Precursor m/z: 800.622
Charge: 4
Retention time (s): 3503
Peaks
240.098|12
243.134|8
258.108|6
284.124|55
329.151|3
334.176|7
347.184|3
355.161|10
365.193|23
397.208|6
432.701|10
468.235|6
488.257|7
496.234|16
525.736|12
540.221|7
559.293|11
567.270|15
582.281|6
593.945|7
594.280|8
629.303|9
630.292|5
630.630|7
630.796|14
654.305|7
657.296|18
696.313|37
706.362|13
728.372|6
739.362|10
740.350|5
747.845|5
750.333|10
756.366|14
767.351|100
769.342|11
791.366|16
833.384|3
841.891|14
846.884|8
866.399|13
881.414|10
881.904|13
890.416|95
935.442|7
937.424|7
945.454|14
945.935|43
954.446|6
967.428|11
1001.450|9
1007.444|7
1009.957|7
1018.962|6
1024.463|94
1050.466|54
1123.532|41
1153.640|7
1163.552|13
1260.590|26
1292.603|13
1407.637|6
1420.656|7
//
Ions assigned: {"EQ-H2O internal": 240.098, "LE internal": 243.134, "EQ internal": 258.108, "PAD internal": 284.124, "b3-H2O": 347.184, "EQP internal": 355.161, "b3": 365.193, "PADL internal": 397.208, "b8²⁺": 432.701, "y4": 488.257, "b4": 496.234, "b10²⁺": 525.736, "y5": 559.293, "b5": 567.270, "b11²⁺": 582.281, "y16³⁺": 593.945, "y16³⁺ isotope": 594.280, "y11²⁺": 630.796, "PADLEQ internal": 654.305, "PTSSFH internal": 657.296, "b6": 696.313, "y6": 706.362, "y13²⁺": 747.845, "b7": 767.351, "y14²⁺": 791.366, "y15-NH3²⁺": 833.384, "y15²⁺": 841.891, "y7": 866.399, "y16-H2O²⁺": 881.414, "y16-NH3²⁺": 881.904, "y16²⁺": 890.416, "b9": 935.442, "y17-NH3²⁺": 945.935, "y17²⁺": 954.446, "y9-NH3": 1007.444, "y18-H2O²⁺": 1009.957, "y18²⁺": 1018.962, "y9": 1024.463, "b10": 1050.466, "y10": 1123.532, "b11": 1163.552, "y11": 1260.590, "b12": 1292.603, "b13": 1420.656}
Shortlist: {"NLHMAEAPADLEQPTSSFHVGTC[Carbamidomethyl]FANAQR": 0.99}
Modified residues: carbamidomethylation on C23
Chemical formula: C136H207N41O45S2
Explained intensity: 85%
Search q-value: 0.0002
Source protein: Laminin subunit alpha-2 (LAMA2, P24043)
Position in protein: 2912-2940
Protein's organism: Homo sapiens
Residues the ladder does not order: N1-H3, S17-F18, G21-T22, N26-R29

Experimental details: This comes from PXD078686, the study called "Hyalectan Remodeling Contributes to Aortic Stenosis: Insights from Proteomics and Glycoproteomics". The material is from Homo sapiens. Human aortic valve leaflets from heart transplant donors (controls) and from patients with calcific aortic valve disease, the latter split into noncalcified and calcified regions, were profiled by extracellular matrix proteomics to study hyalectan remodelling. This dataset holds the guanidine hydrochloride (core matrisome) extracts. Sample conditions: material: aortic valve leaflet; extract: 4 M guanidine hydrochloride extract (core matrisome), deglycosylated. Enzyme used for proteolysis: trypsin. Setup: Q Exactive HF, HCD.